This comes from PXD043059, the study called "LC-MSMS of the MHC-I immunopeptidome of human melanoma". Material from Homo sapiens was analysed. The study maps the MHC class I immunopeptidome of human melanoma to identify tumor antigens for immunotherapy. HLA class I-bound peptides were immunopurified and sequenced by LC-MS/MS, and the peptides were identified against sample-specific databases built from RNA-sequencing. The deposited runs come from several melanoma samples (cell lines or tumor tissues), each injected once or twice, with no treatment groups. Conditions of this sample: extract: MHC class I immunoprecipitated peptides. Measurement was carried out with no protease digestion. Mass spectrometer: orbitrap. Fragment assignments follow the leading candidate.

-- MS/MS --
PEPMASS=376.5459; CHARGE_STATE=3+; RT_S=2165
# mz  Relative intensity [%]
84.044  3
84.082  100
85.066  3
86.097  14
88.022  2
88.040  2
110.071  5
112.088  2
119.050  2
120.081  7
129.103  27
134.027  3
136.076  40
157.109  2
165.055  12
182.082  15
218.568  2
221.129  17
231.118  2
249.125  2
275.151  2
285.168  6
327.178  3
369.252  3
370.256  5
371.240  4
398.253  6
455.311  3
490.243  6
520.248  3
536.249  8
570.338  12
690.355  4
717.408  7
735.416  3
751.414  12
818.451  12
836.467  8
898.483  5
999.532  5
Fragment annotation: imm(K-NH3) 84.082 | imm(Y) 136.076 | y1 182.082 | imm(L/I) 86.097 | y6 751.414 | b7 818.451 | imm(F) 120.081 | y8 999.532 | y7 898.483 | internal-RIGK 455.311 | imm(D) 88.040 | imm(R-NH3) 112.088
Shortlist:
1. KTFDRIGKY 0.99
Mods: none
Calculated monoisotopic mass: 1126.6135 Da
Mass error: +2.1 ppm
Explained intensity: 58%
Organism: Homo sapiens
Measured neutral mass: 1126.616 Da
Residues the ladder does not order: D4-G7